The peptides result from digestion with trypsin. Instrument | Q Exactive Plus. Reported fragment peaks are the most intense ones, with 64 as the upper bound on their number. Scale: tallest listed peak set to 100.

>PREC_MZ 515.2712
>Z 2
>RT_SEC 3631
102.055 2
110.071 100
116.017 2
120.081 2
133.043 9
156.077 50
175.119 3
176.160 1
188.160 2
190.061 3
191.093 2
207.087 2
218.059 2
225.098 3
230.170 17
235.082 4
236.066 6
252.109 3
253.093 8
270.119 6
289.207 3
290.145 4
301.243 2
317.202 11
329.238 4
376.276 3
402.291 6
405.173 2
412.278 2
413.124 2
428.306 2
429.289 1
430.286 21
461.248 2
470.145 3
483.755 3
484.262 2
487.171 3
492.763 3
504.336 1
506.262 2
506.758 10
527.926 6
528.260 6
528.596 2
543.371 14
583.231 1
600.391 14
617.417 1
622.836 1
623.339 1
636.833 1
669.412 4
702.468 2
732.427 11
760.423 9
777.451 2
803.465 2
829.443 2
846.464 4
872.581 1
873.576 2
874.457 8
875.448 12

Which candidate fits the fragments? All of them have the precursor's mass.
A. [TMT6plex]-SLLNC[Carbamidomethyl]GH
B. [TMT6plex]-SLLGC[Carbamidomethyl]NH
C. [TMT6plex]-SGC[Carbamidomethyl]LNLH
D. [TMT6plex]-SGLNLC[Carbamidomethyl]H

B fits best.

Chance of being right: 99%
Annotated peaks: 110.071 is immonium H, 133.043 is immonium C(cam), 156.077 is y1, 218.059 is int(GC[Carbamidomethyl]), 230.170 is tag ion, 252.109 is y2-H2O, 253.093 is y2-NH3, 270.119 is y2, 289.207 is a1, 317.202 is b1, 402.291 is a2, 412.278 is b2-H2O, 413.124 is y3-NH3, 430.286 is b2, 470.145 is y4-NH3, 487.171 is y4, 506.262 is parent-H2O 2+, 506.758 is parent-NH3 2+, 543.371 is b3, 583.231 is y5-NH3, 600.391 is b4, 732.427 is a5, 760.423 is b5, 846.464 is a6, 874.457 is b6